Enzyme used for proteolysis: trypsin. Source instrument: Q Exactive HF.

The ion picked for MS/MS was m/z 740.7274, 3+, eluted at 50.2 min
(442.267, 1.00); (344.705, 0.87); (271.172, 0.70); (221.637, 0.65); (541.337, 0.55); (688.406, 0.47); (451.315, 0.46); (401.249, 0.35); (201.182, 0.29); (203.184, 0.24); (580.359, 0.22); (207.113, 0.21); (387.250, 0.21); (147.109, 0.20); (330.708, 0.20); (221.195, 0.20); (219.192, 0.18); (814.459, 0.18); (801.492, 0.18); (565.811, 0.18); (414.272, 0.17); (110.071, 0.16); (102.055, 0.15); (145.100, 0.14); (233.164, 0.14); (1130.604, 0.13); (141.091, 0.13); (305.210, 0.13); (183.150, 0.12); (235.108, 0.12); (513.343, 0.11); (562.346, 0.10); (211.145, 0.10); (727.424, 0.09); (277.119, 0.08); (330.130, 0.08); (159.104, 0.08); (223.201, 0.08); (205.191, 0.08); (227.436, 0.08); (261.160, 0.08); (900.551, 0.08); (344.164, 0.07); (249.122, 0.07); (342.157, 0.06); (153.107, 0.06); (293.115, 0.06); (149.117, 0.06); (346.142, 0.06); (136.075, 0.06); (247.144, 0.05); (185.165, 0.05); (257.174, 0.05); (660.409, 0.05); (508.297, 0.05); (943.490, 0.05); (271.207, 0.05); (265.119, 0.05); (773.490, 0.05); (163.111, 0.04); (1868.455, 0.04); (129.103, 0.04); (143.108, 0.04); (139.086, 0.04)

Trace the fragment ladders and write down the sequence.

A precursor at m/z 740.7274 with charge 3+ means a neutral mass of 2219.160 Da.

The y ions, taken from the C-terminus, build up from water plus a proton (19.018):
y1 451.315: +432.297 = K(+304.21)
y2 580.359: +129.044 = E
y3 727.424: +147.065 = F
y4 814.459: +87.035 = S
y5 943.490: +129.031 = E
Intact peptide (MH+) less the final y ion: 1276.68 = a stretch of undetermined residues

b ions, from the N-terminus, starting at a proton (1.007):
b1 442.267: +441.260 = H with the terminal +304.21
b2 541.337: +99.070 = V
b3 688.406: +147.069 = F
b4 801.492: +113.086 = L/I
b5 900.551: +99.059 = V
b7 1130.604: +230.053 = a gap consistent with D + D

Joining the ladders at b 1130.604 and y 943.490: 147.08 = F

Result: (+304.21)-HVFLV<gap 230.053>FESFEK(+304.21), incomplete where a mass is shown. Leu and Ile weigh the same, so both are written L.

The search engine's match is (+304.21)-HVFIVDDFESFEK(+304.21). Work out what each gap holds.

DD weighs 230.054, for the gap of 230.053.
Peptide mass: 2219.172 Da (calculated).

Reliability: very strong, 99%
Matched peaks: 442.267 b(1); 344.705 b(3)^2; 271.172 b(2)^2; 221.637 b(1)^2; 541.337 b(2); 688.406 b(3); 451.315 y(1); 401.249 b(4)^2; 580.359 y(2); 207.113 internal SF-CO; 814.459 y(4); 801.492 b(4); 565.811 b(7)^2; 414.272 a(1); 110.071 imm H; 102.055 imm E; 233.164 internal FI-CO; 1130.604 b(7); 305.210 cleaved tag; 235.108 internal SF; 513.343 a(2); 562.346 y(2)-H2O; 727.424 y(3); 330.130 internal VDD; 261.160 internal FI; 900.551 b(5); 247.144 internal VF; 660.409 a(3); 508.297 b(6)^2; 943.490 y(5); 773.490 a(4)